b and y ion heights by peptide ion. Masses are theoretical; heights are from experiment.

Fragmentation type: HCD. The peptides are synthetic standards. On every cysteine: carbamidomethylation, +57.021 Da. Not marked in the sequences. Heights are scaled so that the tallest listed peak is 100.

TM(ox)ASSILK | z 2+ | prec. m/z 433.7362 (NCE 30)
147.113(30) = y1
249.090(25) = b2
260.197(24) = y2
320.127(5) = b3
373.281(4) = y3
383.212(7) = y7^2
407.159(2) = b4
460.313(6) = y4
494.192(2) = b5
547.345(22) = y5
607.276(1) = b6
618.382(100) = y6
765.417(15) = y7

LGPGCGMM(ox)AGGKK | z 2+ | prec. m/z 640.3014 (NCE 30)
147.113(9) = y1
171.113(2) = b2
275.208(2) = y2
389.251(4) = y4
460.288(2) = y5
478.212(2) = y9^2
485.218(1) = b5
555.249(100) = y11^2
583.759(47) = y12^2
795.385(11) = y8
955.416(5) = y9
1012.437(7) = y10
1109.490(6) = y11

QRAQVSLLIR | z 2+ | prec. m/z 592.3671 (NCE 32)
175.119(100) = y1
285.167(15) = b2
288.203(6) = y2
356.204(4) = b3
392.227(5) = b7^2
401.287(7) = y3
448.769(4) = b8^2
514.371(6) = y4
528.338(50) = y9^2
601.403(32) = y5
670.363(9) = b6
700.472(20) = y6
783.447(34) = b7
828.530(12) = y7
896.531(39) = b8
899.567(48) = y8
1009.615(22) = b9

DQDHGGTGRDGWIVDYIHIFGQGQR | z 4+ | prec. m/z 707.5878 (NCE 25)
175.119(6) = y1
244.093(9) = b2
359.120(4) = b3
360.199(4) = y3
403.219(3) = y7^2
462.700(2) = b9^2
471.749(48) = y8^2
478.249(1) = y12^3
488.258(3) = y4
496.179(9) = b4
520.213(5) = b10^2
528.291(2) = y9^2
537.238(2) = b15^3
545.279(28) = y5
553.200(2) = b5
609.823(27) = y10^2
610.222(1) = b6
641.763(5) = b12^2
674.973(100) = b18^3
692.347(83) = y6
698.305(9) = b13^2
712.668(42) = b19^3
716.870(5) = y12^2
747.840(3) = b14^2
759.050(5) = y20^3
761.691(7) = b20^3
773.412(4) = y13^2
778.058(20) = y21^3
823.744(10) = y22^3
862.086(10) = y23^3
886.885(18) = b16^2
894.963(3) = y15^2
942.490(8) = y8
943.427(22) = b17^2

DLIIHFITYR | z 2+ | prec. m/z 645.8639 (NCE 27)
175.119(6) = y1
229.118(44) = b2
338.182(4) = y2
342.202(68) = b3
418.724(52) = y6^2
439.230(12) = y3
455.286(10) = b4
475.266(47) = y7^2
531.808(38) = y8^2
552.314(20) = y4
588.350(17) = y9^2
592.345(20) = b5
699.382(60) = y5
739.414(10) = b6
836.441(100) = y6
852.498(5) = b7
949.525(54) = y7
953.545(2) = b8
1062.609(12) = y8
1116.609(1) = b9

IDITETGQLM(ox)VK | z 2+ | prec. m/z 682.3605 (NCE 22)
147.113(14) = y1
229.118(30) = b2
246.181(12) = y2
342.202(30) = b3
393.217(19) = y3
443.250(26) = b4
461.239(2) = y8^2
506.301(16) = y4
511.763(10) = y9^2
568.305(52) = y10^2
572.293(20) = b5
625.818(6) = y11^2
634.359(10) = y5
673.340(83) = b6
691.381(61) = y6
730.362(2) = b7
792.428(88) = y7
858.420(8) = b8
921.471(62) = y8
971.504(8) = b9
1022.519(100) = y9
1118.540(7) = b10
1135.603(23) = y10
1217.608(9) = b11
1250.630(14) = y11

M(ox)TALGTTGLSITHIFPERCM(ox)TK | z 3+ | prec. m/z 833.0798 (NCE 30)
147.113(13) = y1
249.090(100) = b2
320.127(43) = b3
711.328(6) = y5
718.345(5) = y11^2
818.403(15) = y13^2
903.456(15) = y15^2
937.423(26) = y7
953.979(17) = y16^2
1004.503(10) = y17^2
1033.014(50) = y18^2
1084.491(24) = y8
1089.556(19) = y19^2
1125.074(12) = y20^2
1197.575(11) = y9
1334.634(9) = y10

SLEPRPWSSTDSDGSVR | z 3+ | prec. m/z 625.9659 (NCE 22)
175.119(1) = y1
201.123(49) = b2
274.187(1) = y2
310.654(1) = y6^2
330.166(20) = b3
361.219(1) = y3
368.167(1) = y7^2
418.241(7) = y4
418.691(4) = y8^2
433.730(1) = b7^2
462.207(3) = y9^2
477.246(3) = b8^2
505.723(1) = y10^2
520.762(2) = b9^2
533.268(6) = y5
571.285(2) = b10^2
583.320(2) = b5
620.300(48) = y6
628.799(5) = b11^2
647.289(2) = y12^2
672.315(2) = b12^2
725.339(1) = y13^2
729.828(2) = b13^2
735.327(13) = y7
758.339(1) = b14^2
773.866(100) = y14^2
801.855(1) = b15^2
836.374(5) = y8
838.387(63) = y15^2
866.452(2) = b7
894.929(1) = y16^2
923.406(2) = y9
953.484(3) = b8
1010.439(1) = y10
1040.516(2) = b9
1141.564(1) = b10
1256.591(1) = b11

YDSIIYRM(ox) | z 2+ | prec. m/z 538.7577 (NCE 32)
166.053(24) = y1
279.098(64) = b2
299.655(2) = y4^2
322.154(8) = y2
366.130(36) = b3
479.214(3) = b4
485.218(50) = y3
598.302(100) = y4
711.386(20) = y5
798.418(70) = y6
913.445(32) = y7

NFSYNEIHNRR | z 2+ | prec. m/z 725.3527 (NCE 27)
175.119(100) = y1
262.119(67) = b2
331.220(11) = y2
348.207(40) = y5^2
349.151(27) = b3
412.728(15) = y6^2
445.263(12) = y3
469.749(13) = y7^2
551.281(27) = y8^2
582.322(11) = y4
594.797(67) = y9^2
638.297(14) = b10^2
668.331(30) = y10^2
695.406(35) = y5
755.299(29) = b6
1005.442(20) = b8
1188.587(13) = y9
1275.587(77) = b10

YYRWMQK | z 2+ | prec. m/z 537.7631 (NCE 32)
147.113(55) = y1
275.171(13) = y2
327.134(6) = b2
335.161(4) = b4^2
374.700(3) = y5^2
400.681(6) = b5^2
406.212(8) = y3
456.231(17) = y6^2
464.710(2) = b6^2
483.235(34) = b3
592.291(7) = y4
669.314(28) = b4
748.392(28) = y5
800.355(100) = b5
911.456(28) = y6
928.413(77) = b6

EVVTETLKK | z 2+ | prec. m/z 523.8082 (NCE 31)
147.113(18) = y1
229.118(58) = b2
275.208(20) = y2
309.695(1) = y5^2
328.187(6) = b3
360.219(21) = y6^2
388.292(9) = y3
409.753(40) = y7^2
429.234(2) = b4
459.287(7) = y8^2
489.340(27) = y4
558.277(1) = b5
618.382(30) = y5
659.325(1) = b6
719.430(100) = y6
818.498(82) = y7
900.504(1) = b8
917.567(1) = y8

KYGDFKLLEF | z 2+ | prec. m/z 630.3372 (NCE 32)
166.086(100) = y1
292.166(30) = b2
295.129(20) = y2
349.187(6) = b3
370.192(4) = b6^2
408.213(7) = y3
426.734(19) = b7^2
464.214(35) = b4
483.276(19) = b8^2
547.798(28) = b9^2
611.282(63) = b5
649.392(21) = y5
739.377(55) = b6
796.460(22) = y6
852.461(49) = b7
911.487(4) = y7
965.545(45) = b8
968.509(33) = y8
1094.588(10) = b9
1131.572(26) = y9

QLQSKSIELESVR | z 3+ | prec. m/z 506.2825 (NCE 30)
175.119(36) = y1
242.150(20) = b2
361.219(85) = y3
393.229(5) = b7^2
490.262(91) = y4
530.803(21) = y9^2
574.320(23) = y10^2
603.346(100) = y5
638.349(28) = y11^2
694.891(5) = y12^2
732.389(81) = y6
845.473(17) = y7
914.494(24) = b8
932.505(29) = y8